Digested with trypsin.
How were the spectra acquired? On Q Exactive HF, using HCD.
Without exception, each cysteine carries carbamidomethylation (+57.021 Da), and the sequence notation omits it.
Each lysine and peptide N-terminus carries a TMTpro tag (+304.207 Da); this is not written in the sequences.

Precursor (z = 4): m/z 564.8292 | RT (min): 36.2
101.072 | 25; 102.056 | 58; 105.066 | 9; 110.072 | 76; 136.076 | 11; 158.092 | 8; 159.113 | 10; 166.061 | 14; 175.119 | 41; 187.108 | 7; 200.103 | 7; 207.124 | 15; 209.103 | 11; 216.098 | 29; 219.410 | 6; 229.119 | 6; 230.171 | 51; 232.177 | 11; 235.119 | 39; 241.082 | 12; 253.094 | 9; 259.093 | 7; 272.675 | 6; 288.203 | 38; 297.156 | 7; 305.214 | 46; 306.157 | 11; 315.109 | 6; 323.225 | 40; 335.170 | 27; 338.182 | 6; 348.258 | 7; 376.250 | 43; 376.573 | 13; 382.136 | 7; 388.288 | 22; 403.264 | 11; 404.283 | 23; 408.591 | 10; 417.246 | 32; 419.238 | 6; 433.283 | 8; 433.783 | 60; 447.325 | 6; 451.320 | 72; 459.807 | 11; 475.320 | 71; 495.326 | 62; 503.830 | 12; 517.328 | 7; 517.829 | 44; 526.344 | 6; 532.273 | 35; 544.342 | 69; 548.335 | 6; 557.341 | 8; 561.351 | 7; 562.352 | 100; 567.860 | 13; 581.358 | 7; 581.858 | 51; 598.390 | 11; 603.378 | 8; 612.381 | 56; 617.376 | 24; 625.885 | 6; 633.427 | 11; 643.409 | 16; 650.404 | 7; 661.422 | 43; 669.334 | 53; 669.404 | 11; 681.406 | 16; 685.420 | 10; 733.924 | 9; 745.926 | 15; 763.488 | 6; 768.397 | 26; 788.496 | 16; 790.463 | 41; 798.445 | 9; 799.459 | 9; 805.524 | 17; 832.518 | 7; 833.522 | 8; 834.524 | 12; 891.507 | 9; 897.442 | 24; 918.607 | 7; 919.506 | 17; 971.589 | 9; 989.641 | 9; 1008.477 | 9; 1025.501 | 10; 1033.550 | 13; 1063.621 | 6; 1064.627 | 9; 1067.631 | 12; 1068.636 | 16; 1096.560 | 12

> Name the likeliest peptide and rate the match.
AVSVEENPHAIPTRK, 99%

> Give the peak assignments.
102.056 = Imm-E, 110.072 = Imm-H, 305.214 = cleaved tag, 306.157 = PHA internal, 348.258 = a1, 376.250 = b1, 403.264 = y4++, 408.591 = y8+++, 419.238 = PHAI internal, 447.325 = a2, 451.320 = y1, 459.807 = y5++, 475.320 = b2, 495.326 = y6++, 544.342 = b3-H2O, 562.352 = b3, 603.378 = y8-H2O++, 612.381 = y8++, 633.427 = a4, 643.409 = b4-H2O, 661.422 = b4, 669.404 = y9++, 733.924 = y10++, 788.496 = y4-NH3, 790.463 = b5, 798.445 = y11++, 805.524 = y4, 891.507 = a6, 918.607 = y5, 919.506 = b6, 989.641 = y6, 1033.550 = b7

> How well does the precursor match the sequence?
Since the calculated m/z is 564.8294, the error works out to -0.3 ppm.

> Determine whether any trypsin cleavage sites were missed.
1, on the C-terminal side of R14.